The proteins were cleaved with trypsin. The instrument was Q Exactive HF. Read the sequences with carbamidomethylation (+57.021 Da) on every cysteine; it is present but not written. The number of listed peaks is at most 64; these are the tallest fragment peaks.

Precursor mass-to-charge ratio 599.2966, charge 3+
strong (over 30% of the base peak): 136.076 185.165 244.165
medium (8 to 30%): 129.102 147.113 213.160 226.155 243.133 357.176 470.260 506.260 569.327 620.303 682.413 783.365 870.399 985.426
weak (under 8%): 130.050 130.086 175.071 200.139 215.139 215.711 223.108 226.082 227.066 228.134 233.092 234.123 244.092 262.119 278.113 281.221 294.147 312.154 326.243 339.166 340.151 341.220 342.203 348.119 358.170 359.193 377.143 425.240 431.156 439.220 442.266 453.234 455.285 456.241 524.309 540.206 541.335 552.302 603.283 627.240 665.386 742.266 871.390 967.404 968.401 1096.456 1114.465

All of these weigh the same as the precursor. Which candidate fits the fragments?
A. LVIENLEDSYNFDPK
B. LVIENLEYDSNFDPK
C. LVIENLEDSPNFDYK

Answer A: LVIENLEDSYNFDPK. Compare the matched b and y ions: 14 for A, 12 for B and 10 for C.

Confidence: 99%
Fragment ions: 129.102 = y1-H2O; 130.086 = y1-NH3; 136.076 = Y immonium; 147.113 = y1; 185.165 = a2; 200.139 = int(NL-CO); 213.160 = b2; 215.139 = int(IE-CO); 226.082 = int(EN-H2O); 226.155 = y2-H2O; 228.134 = int(NL); 234.123 = int(NF-CO); 243.133 = int(IE); 244.092 = int(EN); 244.165 = y2; 262.119 = int(NF); 278.113 = int(YN); 326.243 = b3; 339.166 = int(IEN-H2O); 342.203 = int(VIE); 357.176 = int(IEN); 359.193 = y3; 377.143 = int(NFD); 455.285 = b4; 470.260 = int(IENL); 506.260 = y4; 540.206 = int(YNFD); 541.335 = a5; 552.302 = b5-NH3; 569.327 = b5; 603.283 = y5-NH3; 620.303 = y5; 665.386 = b6-NH3; 682.413 = b6; 783.365 = y6; 870.399 = y7; 968.401 = y8-NH3; 985.426 = y8; 1096.456 = y9-H2O; 1114.465 = y9